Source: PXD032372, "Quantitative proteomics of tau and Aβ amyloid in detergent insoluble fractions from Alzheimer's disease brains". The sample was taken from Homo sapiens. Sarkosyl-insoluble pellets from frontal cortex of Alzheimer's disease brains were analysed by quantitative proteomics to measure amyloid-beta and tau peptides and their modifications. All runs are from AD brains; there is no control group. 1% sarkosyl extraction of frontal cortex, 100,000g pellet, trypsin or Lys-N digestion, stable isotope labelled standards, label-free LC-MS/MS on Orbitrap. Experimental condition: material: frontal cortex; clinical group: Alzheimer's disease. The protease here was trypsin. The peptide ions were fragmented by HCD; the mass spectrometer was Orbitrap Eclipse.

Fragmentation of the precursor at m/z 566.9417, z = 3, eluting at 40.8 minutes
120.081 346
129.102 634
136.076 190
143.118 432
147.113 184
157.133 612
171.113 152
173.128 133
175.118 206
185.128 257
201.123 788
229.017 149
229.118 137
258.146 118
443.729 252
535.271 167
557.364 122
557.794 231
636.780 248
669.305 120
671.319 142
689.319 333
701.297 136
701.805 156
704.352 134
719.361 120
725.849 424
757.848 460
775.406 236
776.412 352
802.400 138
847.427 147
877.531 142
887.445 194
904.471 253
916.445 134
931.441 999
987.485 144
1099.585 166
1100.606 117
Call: ALLEM[Oxidation]GHPDSEQISR
Conf.: fairly high
Mods: oxidation on M5 | Mass error: -0.6 ppm | Share of listed intensity explained: 33% | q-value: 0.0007 | From protein: Spectrin beta chain, non-erythrocytic 4 (SPTBN4, Q9H254) | Location: 1686-1700 | Taxon: Homo sapiens
Ions assigned: 931.441 -> y(8) | 157.133 -> a(2) | 757.848 -> y(13)²⁺ | 185.128 -> b(2) | 636.780 -> y(11)²⁺ | 175.118 -> y(1) | 847.427 -> b(8)-H2O | 701.297 -> y(12)²⁺ | 916.445 -> b(9)-CH4SO | 669.305 -> y(12)-CH4SO²⁺ | 719.361 -> y(6)